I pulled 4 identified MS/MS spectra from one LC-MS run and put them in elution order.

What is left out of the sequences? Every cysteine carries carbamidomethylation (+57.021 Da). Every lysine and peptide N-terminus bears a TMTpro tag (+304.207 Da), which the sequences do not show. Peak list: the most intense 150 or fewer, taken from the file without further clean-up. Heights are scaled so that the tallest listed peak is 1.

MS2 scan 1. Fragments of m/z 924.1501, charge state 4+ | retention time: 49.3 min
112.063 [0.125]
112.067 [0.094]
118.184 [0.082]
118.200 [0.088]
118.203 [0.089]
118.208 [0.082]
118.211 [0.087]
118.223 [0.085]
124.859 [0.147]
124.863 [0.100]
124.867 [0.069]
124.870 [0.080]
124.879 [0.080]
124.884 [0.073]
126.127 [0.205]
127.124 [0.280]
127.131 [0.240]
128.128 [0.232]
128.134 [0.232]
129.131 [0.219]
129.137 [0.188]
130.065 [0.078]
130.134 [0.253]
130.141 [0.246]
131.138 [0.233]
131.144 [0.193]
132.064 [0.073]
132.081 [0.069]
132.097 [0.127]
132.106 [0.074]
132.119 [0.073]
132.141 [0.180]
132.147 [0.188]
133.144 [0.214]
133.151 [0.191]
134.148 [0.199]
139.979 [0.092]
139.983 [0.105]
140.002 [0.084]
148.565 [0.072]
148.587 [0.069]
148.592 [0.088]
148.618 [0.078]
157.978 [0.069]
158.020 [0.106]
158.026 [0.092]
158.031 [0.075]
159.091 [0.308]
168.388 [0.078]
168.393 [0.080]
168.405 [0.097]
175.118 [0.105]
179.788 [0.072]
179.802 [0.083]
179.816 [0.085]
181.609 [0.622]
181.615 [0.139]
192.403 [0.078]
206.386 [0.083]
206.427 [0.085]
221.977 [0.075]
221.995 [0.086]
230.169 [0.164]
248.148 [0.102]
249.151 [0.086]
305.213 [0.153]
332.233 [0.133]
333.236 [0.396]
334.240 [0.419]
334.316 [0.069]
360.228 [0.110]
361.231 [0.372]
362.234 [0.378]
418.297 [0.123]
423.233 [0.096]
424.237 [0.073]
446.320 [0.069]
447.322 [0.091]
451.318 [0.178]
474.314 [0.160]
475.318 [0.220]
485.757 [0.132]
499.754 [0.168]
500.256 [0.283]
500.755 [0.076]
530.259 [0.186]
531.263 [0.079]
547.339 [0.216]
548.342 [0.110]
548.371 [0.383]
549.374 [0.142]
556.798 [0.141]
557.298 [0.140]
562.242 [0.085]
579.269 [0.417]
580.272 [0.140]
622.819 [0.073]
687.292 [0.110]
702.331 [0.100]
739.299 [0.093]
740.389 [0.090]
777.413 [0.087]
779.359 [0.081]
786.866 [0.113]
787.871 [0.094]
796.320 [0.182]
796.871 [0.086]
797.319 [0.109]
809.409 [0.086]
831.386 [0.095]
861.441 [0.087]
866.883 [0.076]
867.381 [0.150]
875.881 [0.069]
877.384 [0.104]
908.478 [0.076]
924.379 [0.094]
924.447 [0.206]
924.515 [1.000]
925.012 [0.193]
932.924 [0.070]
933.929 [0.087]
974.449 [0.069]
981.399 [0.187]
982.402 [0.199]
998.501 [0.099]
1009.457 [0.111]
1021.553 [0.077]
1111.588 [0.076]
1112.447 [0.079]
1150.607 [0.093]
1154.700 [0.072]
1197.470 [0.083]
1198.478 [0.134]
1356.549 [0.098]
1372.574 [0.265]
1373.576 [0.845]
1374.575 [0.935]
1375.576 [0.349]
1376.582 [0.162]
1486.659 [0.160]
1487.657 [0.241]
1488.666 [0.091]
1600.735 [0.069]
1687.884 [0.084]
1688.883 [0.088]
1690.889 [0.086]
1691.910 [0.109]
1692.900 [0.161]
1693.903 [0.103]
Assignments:
- 175.118: y_1+ +R
- 579.269: y_4+ +PFC
- 739.299: y_5+ +C
- 796.320: y_6+ +G
- 981.399: y_8+ +GQ
- 1197.470: y_10+ +SE
- 418.297: b_1+ +I
- 547.339: b_2+ +E
- 861.441: b_5+ +PCG
- 998.501: b_6+ +H
- 499.754: b_6++
- 1111.588: b_7+ +L
- 875.881: b_12++
- 562.242: y_4-NH3+
- 786.866: b_11-H2O++
- 866.883: b_12-H2O++
- 159.091: imm(W)
- 305.213: whole tag
- 126.127: reporter
- 127.124: reporter
- 127.131: reporter
- 128.128: reporter
- 128.134: reporter
- 129.131: reporter
- 129.137: reporter
- 130.134: reporter
- 130.141: reporter
- 131.138: reporter
- 131.144: reporter
- 132.141: reporter
- 132.147: reporter
- 133.144: reporter
- 133.151: reporter
- 134.148: reporter
- 500.256: b_6++ M+1
- 500.755: b_6++ M+2
- 548.342: b_2+ M+1
- 580.272: y_4+ M+1
- 797.319: y_6+ M+1
- 867.381: b_12-H2O++ M+1
- 982.402: y_8+ M+1
- 1198.478: y_10+ M+1
Putative peptide: IEPCGHLMCTSCLTSWQESEGQGCPFCR selected as M+2
Match probability: 0.90
Competing matches: none in contention

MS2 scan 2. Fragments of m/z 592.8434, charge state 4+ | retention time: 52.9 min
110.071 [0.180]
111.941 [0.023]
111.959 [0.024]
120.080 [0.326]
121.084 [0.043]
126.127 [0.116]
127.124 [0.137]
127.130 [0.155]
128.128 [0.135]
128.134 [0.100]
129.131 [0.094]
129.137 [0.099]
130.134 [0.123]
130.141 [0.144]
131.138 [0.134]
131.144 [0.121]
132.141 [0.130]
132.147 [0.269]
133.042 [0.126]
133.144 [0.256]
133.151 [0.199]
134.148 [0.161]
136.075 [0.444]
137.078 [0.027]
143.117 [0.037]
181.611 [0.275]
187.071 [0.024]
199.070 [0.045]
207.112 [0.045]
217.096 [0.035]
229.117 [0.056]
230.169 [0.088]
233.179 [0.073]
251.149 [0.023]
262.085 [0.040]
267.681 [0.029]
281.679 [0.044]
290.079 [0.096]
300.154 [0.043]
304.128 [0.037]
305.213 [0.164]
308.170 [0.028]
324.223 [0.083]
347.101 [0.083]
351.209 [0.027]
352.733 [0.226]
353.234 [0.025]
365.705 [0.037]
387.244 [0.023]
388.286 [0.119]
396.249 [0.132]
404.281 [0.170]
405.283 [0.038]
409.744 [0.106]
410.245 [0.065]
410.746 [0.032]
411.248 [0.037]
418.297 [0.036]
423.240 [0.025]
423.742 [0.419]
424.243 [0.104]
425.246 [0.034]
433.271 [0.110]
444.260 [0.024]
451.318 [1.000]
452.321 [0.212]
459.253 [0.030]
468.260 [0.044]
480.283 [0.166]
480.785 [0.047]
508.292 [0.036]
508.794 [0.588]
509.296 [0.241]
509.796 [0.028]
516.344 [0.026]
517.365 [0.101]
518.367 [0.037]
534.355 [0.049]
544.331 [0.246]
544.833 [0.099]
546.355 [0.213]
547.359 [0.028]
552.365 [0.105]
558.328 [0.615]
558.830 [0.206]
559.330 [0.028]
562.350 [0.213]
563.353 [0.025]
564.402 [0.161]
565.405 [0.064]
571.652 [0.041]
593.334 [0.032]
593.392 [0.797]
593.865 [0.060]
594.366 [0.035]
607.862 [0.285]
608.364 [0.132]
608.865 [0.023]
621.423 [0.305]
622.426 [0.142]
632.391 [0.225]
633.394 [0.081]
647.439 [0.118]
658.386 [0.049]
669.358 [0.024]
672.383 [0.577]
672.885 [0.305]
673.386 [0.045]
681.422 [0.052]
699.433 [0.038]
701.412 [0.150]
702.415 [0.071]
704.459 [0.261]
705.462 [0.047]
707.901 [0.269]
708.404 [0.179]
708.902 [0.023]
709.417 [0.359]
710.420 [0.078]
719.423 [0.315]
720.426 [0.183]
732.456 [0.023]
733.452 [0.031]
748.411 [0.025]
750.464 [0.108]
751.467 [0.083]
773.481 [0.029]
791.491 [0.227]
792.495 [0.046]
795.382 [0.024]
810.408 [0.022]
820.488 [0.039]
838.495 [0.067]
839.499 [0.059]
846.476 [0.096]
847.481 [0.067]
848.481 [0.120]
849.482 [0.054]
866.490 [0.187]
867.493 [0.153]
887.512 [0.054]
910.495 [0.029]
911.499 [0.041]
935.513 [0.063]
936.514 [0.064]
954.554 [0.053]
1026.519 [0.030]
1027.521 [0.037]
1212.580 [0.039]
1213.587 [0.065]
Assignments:
- 451.318: y_1+ +K
- 534.355: y_2+ +T(-h2o)
- 267.681: y_2++
- 647.439: y_3+ +L
- 324.223: y_3++
- 704.459: y_4+ +G
- 352.733: y_4++
- 791.491: y_5+ +S
- 396.249: y_5++
- 954.554: y_6+ +Y
- 433.271: b_1+ +Q
- 546.355: b_2+ +L
- 709.417: b_3+ +Y
- 846.476: b_4+ +H
- 423.742: b_4++
- 480.283: b_5++ +L
- 508.794: b_6++ +G
- 558.328: b_7++ +V
- 607.862: b_8++ +V
- 672.383: b_9++ +E
- 707.901: b_10++ +A
- 516.344: y_2-H2O+
- 773.481: y_5-H2O+
- 387.244: y_5-H2O++
- 681.422: a_3+
- 229.117: VE internal
- 251.149: HL internal
- 300.154: VEA internal
- 308.170: HLG internal
- 110.071: imm(H)
- 136.075: imm(Y)
- 305.213: whole tag
- 126.127: reporter
- 127.124: reporter
- 127.130: reporter
- 128.128: reporter
- 128.134: reporter
- 129.131: reporter
- 129.137: reporter
- 130.134: reporter
- 130.141: reporter
- 131.138: reporter
- 131.144: reporter
- 132.141: reporter
- 132.147: reporter
- 133.144: reporter
- 133.151: reporter
- 134.148: reporter
- 137.078: imm(Y) M+1
- 353.234: y_4++ M+1
- 424.243: b_4++ M+1
- 452.321: y_1+ M+1
- 480.785: b_5++ M+1
- 509.296: b_6++ M+1
- 509.796: b_6++ M+2
- 547.359: b_2+ M+1
- 558.830: b_7++ M+1
- 559.330: b_7++ M+2
- 608.364: b_8++ M+1
- 608.865: b_8++ M+2
- 672.885: b_9++ M+1
- 673.386: b_9++ M+2
- 705.462: y_4+ M+1
- 708.404: b_10++ M+1
- 708.902: b_10++ M+2
- 710.420: b_3+ M+1
- 792.495: y_5+ M+1
- 847.481: b_4+ M+1
Putative peptide: QLYHLGVVEAYSGLT(-h2o)K
Match probability: 0.90
Competing matches: none in contention

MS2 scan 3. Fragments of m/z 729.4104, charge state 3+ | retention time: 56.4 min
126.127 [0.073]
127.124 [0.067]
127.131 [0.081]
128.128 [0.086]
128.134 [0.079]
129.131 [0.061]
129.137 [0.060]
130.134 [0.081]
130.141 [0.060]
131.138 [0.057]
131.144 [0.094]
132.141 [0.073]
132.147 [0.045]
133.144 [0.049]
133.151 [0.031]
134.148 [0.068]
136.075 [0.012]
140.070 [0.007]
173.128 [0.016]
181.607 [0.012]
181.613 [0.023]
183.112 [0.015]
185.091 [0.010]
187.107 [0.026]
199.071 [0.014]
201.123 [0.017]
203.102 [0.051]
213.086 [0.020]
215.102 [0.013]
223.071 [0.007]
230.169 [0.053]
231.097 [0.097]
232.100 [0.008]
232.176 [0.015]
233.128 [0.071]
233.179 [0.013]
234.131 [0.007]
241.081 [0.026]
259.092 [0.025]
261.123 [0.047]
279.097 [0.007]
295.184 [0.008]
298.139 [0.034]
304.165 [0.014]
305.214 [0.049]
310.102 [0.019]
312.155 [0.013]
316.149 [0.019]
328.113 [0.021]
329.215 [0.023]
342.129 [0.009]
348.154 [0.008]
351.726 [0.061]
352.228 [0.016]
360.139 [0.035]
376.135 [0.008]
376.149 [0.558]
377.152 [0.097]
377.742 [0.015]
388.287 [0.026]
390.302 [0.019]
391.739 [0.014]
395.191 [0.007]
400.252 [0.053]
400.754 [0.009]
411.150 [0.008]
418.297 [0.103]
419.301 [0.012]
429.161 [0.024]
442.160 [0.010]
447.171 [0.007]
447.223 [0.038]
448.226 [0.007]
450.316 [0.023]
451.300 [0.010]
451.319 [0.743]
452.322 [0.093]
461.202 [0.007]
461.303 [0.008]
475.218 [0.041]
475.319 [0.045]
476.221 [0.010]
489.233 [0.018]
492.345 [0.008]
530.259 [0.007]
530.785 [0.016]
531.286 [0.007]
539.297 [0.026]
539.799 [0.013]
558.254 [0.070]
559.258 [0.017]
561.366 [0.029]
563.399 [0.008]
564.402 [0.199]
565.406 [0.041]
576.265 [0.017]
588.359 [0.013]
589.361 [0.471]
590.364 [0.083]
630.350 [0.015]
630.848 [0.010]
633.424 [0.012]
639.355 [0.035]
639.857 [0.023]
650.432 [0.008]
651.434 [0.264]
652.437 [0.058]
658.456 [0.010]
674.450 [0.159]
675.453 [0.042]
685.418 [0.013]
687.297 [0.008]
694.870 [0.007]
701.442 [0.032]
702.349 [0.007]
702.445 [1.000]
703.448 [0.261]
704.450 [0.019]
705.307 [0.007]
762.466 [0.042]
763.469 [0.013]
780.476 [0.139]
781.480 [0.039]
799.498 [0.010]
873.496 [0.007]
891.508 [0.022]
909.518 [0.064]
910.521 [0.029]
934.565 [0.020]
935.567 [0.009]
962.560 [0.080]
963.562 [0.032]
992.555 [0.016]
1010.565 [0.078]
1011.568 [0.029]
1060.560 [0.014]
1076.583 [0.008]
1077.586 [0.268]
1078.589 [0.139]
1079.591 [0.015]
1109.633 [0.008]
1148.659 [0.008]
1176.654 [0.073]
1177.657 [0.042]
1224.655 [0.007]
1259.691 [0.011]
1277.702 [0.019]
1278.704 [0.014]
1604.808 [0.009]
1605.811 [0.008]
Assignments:
- 451.319: y_1+ +K
- 564.402: y_2+ +I
- 651.434: y_3+ +S
- 780.476: y_4+ +E
- 909.518: y_5+ +E
- 1010.565: y_6+ +T
- 1109.633: y_7+ +V
- 1224.655: y_8+ +D
- 418.297: b_1+ +L
- 475.319: b_2+ +G
- 589.361: b_3+ +N
- 702.445: b_4+ +L
- 799.498: b_5+ +P
- 962.560: b_6+ +Y
- 1077.586: b_7+ +D
- 1176.654: b_8+ +V
- 1277.702: b_9+ +T
- 633.424: y_3-H2O+
- 762.466: y_4-H2O+
- 891.508: y_5-H2O+
- 992.555: y_6-H2O+
- 685.418: b_4-NH3+
- 1060.560: b_7-NH3+
- 1259.691: b_9-H2O+
- 1604.808: b_12-H2O+
- 390.302: a_1+
- 561.366: a_3+
- 674.450: a_4+
- 934.565: a_6+
- 1148.659: a_8+
- 173.128: VT-CO internal
- 183.112: VT-H2O internal
- 187.107: DV-CO internal
- 201.123: VT internal
- 203.102: TE-CO internal
- 213.086: TE-H2O internal
- 215.102: DV internal
- 231.097: TE internal
- 233.128: PY-CO internal
- 241.081: EE-H2O internal
- 259.092: EE internal
- 261.123: PY internal
- 279.097: YD internal
- 298.139: DVT-H2O internal
- 316.149: DVT internal
- 342.129: TEE-H2O internal
- 360.139: TEE internal
- 376.149: PYD internal
- 447.171: TEES internal
- 475.218: PYDV internal
- 489.233: LPYD internal
- 576.265: PYDVT internal
- 705.307: PYDVTE internal
- 136.075: imm(Y)
- 305.214: whole tag
- 126.127: reporter
- 127.124: reporter
- 127.131: reporter
- 128.128: reporter
- 128.134: reporter
- 129.131: reporter
- 129.137: reporter
- 130.134: reporter
- 130.141: reporter
- 131.138: reporter
- 131.144: reporter
- 132.141: reporter
- 132.147: reporter
- 133.144: reporter
- 133.151: reporter
- 134.148: reporter
- 232.100: TE internal M+1
- 234.131: PY-CO internal M+1
- 377.152: PYD internal M+1
- 419.301: b_1+ M+1
- 452.322: y_1+ M+1
- 476.221: PYDV internal M+1
- 565.406: y_2+ M+1
- 590.364: b_3+ M+1
- 652.437: y_3+ M+1
- 675.453: a_4+ M+1
- 703.448: b_4+ M+1
- 704.450: b_4+ M+2
- 763.469: y_4-H2O+ M+1
- 781.480: y_4+ M+1
- 910.521: y_5+ M+1
- 935.567: a_6+ M+1
- 963.562: b_6+ M+1
- 1011.568: y_6+ M+1
- 1078.589: b_7+ M+1
- 1079.591: b_7+ M+2
- 1177.657: b_8+ M+1
- 1278.704: b_9+ M+1
- 1605.811: b_12-H2O+ M+1
Putative peptide: LGNLPYDVTEESIK
Match probability: 0.99
Competing matches: none in contention

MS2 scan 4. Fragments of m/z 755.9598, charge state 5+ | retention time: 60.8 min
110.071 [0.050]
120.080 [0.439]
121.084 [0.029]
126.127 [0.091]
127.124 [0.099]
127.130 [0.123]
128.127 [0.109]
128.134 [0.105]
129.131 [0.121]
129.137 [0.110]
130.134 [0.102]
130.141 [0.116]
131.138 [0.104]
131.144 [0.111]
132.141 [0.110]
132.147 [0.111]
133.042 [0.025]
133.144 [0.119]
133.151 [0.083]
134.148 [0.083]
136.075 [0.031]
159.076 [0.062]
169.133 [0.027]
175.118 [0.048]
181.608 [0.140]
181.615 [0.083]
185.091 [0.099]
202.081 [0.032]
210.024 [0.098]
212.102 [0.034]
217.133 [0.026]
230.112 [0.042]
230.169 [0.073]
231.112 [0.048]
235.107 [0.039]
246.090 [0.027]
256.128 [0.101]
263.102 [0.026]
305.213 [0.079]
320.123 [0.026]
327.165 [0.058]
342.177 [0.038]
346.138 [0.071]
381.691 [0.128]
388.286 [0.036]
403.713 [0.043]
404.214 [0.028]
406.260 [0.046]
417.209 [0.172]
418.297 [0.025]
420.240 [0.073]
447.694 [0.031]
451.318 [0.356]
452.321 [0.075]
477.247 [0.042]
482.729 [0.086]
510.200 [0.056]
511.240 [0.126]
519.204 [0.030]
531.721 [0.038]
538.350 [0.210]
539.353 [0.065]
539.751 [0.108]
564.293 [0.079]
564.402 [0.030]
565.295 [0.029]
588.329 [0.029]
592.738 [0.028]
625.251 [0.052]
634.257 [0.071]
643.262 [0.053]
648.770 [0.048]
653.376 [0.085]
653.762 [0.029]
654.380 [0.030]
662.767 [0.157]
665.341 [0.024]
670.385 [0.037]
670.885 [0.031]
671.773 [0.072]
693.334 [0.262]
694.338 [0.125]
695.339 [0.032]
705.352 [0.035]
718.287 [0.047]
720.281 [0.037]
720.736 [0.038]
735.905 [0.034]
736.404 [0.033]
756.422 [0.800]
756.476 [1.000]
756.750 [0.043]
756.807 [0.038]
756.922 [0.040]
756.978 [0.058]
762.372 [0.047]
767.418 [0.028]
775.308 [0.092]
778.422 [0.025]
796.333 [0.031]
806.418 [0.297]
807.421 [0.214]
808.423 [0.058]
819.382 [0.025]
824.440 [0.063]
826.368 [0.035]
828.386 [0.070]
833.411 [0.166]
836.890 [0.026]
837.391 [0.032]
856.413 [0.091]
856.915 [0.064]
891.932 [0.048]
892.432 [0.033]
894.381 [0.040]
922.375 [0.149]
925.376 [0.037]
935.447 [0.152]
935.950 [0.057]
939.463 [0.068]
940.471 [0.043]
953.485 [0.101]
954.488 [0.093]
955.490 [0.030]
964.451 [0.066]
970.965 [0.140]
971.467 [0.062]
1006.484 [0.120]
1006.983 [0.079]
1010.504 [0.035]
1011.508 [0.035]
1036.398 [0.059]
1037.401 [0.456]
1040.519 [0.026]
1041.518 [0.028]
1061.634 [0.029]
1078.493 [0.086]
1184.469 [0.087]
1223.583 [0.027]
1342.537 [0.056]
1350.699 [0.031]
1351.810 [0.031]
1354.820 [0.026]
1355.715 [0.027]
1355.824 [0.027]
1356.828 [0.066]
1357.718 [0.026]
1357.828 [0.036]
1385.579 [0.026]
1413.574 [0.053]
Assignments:
- 451.318: y_1+ +K
- 538.350: y_2+ +S
- 653.376: y_3+ +D
- 767.418: y_4+ +N
- 824.440: y_5+ +G
- 939.463: y_6+ +N(deam)
- 1010.504: y_7+ +A
- 564.293: b_3+ +GSD
- 693.334: b_4+ +E
- 806.418: b_5+ +L
- 953.485: b_6+ +F
- 1040.519: b_7+ +S
- 665.341: a_4+
- 778.422: a_5+
- 212.102: ASA-H2O internal
- 230.112: ASA internal
- 120.080: imm(F)
- 133.042: imm(C(cam))
- 305.213: whole tag
- 126.127: reporter
- 127.124: reporter
- 127.130: reporter
- 128.127: reporter
- 128.134: reporter
- 129.131: reporter
- 129.137: reporter
- 130.134: reporter
- 130.141: reporter
- 131.138: reporter
- 131.144: reporter
- 132.141: reporter
- 132.147: reporter
- 133.144: reporter
- 133.151: reporter
- 134.148: reporter
- 121.084: imm(F) M+1
- 452.321: y_1+ M+1
- 539.353: y_2+ M+1
- 565.295: b_3+ M+1
- 654.380: y_3+ M+1
- 694.338: b_4+ M+1
- 695.339: b_4+ M+2
- 807.421: b_5+ M+1
- 808.423: b_5+ M+2
- 940.471: y_6+ M+1
- 954.488: b_6+ M+1
- 955.490: b_6+ M+2
- 1011.508: y_7+ M+1
- 1041.518: b_7+ M+1
Putative peptide: GSDELFSTCVTNGPFIMSSNSASAAN(deam)GNDSK selected as M+1
Match probability: 0.90
Competing matches: none in contention

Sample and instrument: Sample: Homo sapiens. Sample conditions: material: Merkel cell carcinoma cells. Digestion of the proteins employed trypsin. The spectra come from Orbitrap Eclipse, and fragmentation was by HCD.